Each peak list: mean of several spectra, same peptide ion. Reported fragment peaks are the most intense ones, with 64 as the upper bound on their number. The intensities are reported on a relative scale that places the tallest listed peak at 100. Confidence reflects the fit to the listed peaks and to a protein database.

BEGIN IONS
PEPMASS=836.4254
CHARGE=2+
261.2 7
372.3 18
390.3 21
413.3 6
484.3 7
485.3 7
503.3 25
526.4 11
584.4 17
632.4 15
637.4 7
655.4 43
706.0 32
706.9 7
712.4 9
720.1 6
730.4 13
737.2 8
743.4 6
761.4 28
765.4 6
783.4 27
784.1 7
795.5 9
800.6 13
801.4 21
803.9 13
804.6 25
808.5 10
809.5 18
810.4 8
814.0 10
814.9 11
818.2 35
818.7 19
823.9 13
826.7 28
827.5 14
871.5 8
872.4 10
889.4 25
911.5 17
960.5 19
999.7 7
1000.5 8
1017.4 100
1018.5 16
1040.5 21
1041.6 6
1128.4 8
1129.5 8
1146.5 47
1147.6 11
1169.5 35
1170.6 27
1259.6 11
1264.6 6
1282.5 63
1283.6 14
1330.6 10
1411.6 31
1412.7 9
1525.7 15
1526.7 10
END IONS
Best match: LVEALEGAQEEIENK
Probability correct: 0.99
PTMs: none
Molecular formula: C71H118N18O28
Theoretical neutral mass: 1670.8363 Da
Explained intensity: 67%
Bonds covered: 13 of 14
Annotation: 1017.4 (y9+), 1282.5 (b12+), 1146.5 (y10+), 655.4 (b6+), 1169.5 (b11+), 1411.6 (b13+), 761.4 (y6+), 783.4 (b8+), 1170.6 (b11+ iso1), 889.4 (y7+), 503.3 (y4+), 1040.5 (b10+), 390.3 (y3+), 960.5 (y8+), 911.5 (b9+), 1018.5 (y9+ iso1), 1525.7 (b14+), 632.4 (y5+), 1283.6 (b12+ iso1), 730.4 (y13++), 526.4 (b5+), 1259.6 (y11+), 1147.6 (y10+ iso1), 1330.6 (y12+), 872.4 (y7-NH3+), 1526.7 (b14+ iso1), 712.4 (b7+), 1412.7 (b13+ iso1), 1128.4 (y10-H2O+), 1000.5 (y9-NH3+), 261.2 (y2+), 999.7 (y9-H2O+), 637.4 (b6-H2O+), 1041.6 (b10+ iso1), 743.4 (y6-H2O+), 413.3 (b4+), 765.4 (b8-H2O+), 1264.6 (b12-H2O+)

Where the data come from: The sample was obtained from Schizosaccharomyces pombe. Fragmentation by CID. MS2 resolution: low (0.5 m/z tolerance).